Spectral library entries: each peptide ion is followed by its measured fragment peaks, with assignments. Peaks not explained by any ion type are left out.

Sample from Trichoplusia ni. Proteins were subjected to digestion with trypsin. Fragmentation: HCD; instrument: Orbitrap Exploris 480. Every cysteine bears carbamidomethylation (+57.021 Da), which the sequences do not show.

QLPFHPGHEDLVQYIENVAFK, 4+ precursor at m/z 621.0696
1. 120.081 = 0.30 = Imm-F
2. 129.102 = 0.32 = y(1)-H2O
3. 130.086 = 0.12 = y(1)-NH3
4. 136.076 = 1.00 = Imm-Y
5. 147.113 = 0.20 = y(1)
6. 214.155 = 0.63 = a(2)
7. 224.139 = 0.12 = b(2)-H2O
8. 225.123 = 0.08 = b(2)-NH3
9. 228.134 = 0.08 = int. VQ
10. 242.149 = 0.26 = b(2)
11. 244.094 = 0.08 = int. EN
12. 292.129 = 0.09 = int. QY
13. 294.181 = 0.33 = y(2)
14. 343.162 = 0.09 = int. ENV
15. 365.218 = 0.28 = y(3)
16. 382.187 = 0.09 = int. PFH
17. 464.286 = 0.07 = y(4)
18. 536.211 = 0.14 = int. PGHED
19. 547.289 = 0.16 = y(9)-H2O^2
20. 570.763 = 0.45 = b(10)-H2O^2
21. 571.259 = 0.88 = b(10)-NH3^2
22. 578.332 = 0.25 = y(5)
23. 579.770 = 0.15 = b(10)^2
24. 605.320 = 0.09 = b(5)-H2O
25. 627.307 = 0.30 = b(11)-H2O^2
26. 627.803 = 0.43 = b(11)-NH3^2
27. 636.313 = 0.22 = b(11)^2
28. 649.293 = 0.09 = int. PGHEDL
29. 676.841 = 0.14 = b(12)-H2O^2
30. 677.338 = 0.17 = b(12)-NH3^2
31. 685.848 = 0.18 = b(12)^2
32. 690.351 = 0.08 = y(6)-NH3
33. 707.372 = 0.84 = y(6)
34. 740.868 = 0.11 = b(13)-H2O^2
35. 741.364 = 0.25 = b(13)-NH3^2
36. 749.877 = 0.17 = b(13)^2
37. 820.457 = 0.48 = y(7)
38. 983.521 = 0.45 = y(8)
39. 1094.552 = 0.15 = b(19)^2
40. 1111.574 = 0.14 = y(9)
Posterior probability: 0.99